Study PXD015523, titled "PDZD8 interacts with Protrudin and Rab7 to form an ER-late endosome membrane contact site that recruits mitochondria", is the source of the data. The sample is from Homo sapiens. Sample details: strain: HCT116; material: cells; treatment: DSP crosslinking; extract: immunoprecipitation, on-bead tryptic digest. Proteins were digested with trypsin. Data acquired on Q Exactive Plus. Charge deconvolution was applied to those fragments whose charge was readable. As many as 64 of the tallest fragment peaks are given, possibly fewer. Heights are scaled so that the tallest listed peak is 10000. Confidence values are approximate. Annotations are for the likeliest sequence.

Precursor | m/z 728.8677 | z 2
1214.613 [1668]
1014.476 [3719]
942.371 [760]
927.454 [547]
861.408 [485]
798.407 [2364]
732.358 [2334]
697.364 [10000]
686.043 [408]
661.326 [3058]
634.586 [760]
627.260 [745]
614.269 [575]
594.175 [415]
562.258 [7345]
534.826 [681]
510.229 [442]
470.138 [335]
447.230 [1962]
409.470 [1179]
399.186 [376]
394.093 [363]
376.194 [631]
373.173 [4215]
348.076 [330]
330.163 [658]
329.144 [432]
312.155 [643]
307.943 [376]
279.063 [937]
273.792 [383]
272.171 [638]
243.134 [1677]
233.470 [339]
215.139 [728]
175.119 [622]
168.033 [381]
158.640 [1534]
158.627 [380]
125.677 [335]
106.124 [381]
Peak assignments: y1 at 175.119; a2 at 215.139; b2 at 243.134; y2 at 272.171; b3-H2O at 312.155; GPSS internal at 329.144; b3 at 330.163; y7 at 697.364; y8 at 798.407; y9 at 927.454; y10 at 1014.476; y12 at 1214.613
Peptide: LESLSETPGPSSPR (very high)
Chemical formula: C61H101N17O24
Theoretical neutral mass: 1455.7205 Da
Precursor error: +0.2 ppm
Intensity explained: 42%
Bonds covered: 8 of 13
Neutral mass: 1455.721 Da
Order taken from the database: L1-E2, P8-S12